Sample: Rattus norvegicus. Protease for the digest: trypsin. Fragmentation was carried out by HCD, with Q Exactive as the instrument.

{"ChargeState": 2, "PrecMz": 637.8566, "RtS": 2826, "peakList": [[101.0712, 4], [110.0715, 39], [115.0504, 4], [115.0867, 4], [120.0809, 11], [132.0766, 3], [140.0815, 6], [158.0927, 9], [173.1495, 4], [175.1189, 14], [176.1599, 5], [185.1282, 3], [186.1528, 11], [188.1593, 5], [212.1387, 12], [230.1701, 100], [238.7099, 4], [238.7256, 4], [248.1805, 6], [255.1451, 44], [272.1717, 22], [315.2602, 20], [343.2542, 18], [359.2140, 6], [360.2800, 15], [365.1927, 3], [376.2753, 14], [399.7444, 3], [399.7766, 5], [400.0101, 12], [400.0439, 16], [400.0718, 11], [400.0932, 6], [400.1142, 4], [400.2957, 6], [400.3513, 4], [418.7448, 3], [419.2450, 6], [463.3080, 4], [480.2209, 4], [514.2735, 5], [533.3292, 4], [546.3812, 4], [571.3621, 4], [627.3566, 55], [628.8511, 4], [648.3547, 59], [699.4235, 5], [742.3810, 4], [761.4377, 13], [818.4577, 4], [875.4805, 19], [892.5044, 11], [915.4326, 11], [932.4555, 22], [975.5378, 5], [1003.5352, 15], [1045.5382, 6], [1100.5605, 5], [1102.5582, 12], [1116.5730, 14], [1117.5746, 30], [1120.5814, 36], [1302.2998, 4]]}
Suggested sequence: (tmt)-IW(kyn)DIGGQPR (low, 45%); else (tmt)-LW(kyn)DIGGQPR (low, 45%)
Observed mass: 1273.699 Da
Fragment matches for the leading candidate:
175.1189,y1
272.1717,y2
514.2735,y5
627.3566,y6
742.3810,y7
932.4555,y8
343.2542,b1
533.3292,b2
648.3547,b3
761.4377,b4
818.4577,b5
875.4805,b6
1003.5352,b7
158.0927,y1-NH3
255.1451,y2-NH3
915.4326,y8-NH3
315.2602,a1
628.8511,p-H2O 2+
115.0504,internal GG
101.0712,Q immonium
230.1701,cleaved tag